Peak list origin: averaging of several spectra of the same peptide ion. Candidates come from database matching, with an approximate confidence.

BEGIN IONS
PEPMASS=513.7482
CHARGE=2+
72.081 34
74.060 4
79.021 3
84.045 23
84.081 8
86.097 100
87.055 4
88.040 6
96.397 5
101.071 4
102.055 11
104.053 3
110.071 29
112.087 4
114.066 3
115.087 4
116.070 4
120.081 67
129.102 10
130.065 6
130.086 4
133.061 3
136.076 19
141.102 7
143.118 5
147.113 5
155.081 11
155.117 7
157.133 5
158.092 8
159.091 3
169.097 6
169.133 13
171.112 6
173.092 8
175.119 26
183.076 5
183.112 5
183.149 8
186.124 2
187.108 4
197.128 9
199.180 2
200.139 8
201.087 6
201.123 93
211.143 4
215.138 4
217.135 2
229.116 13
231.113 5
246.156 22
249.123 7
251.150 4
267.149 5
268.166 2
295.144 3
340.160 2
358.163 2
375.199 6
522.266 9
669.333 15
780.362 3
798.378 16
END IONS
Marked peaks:
175.119: y1 +R
246.156: y2 +A
375.199: y3 +E
522.266: y4 +F
669.333: y5 +F
798.378: y6 +E
229.116: b2 +N(+0.98)I
358.163: b3 +E
158.092: y1-NH3
780.362: y6-H2O
88.040: a1
201.123: a2
173.092: internal EA-CO
183.076: internal EA-H2O
201.087: internal EA
267.149: internal FF-CO
295.144: internal FF
84.045: imm(E-H2O)
86.097: imm(L/I)
102.055: imm(E)
112.087: imm(R-NH3)
120.081: imm(F)
Likeliest peptide: N(+0.98)IEFFEAR
Confidence: secure, 99%
Other possibilities: nothing close
Modified residues: deamidation on N1 | Monoisotopic mass: 1025.4818 Da | Share of listed intensity explained: 61% | Bonds covered: 6 of 7 | From protein: Large ribosomal subunit protein bL9 (rplI, P0A7R1) | Position in protein: 43-50 | Taxon: Escherichia coli | Stretches of unproven order: N1-I2

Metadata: The sample analysed here came from Escherichia coli. The fragmentation method was HCD.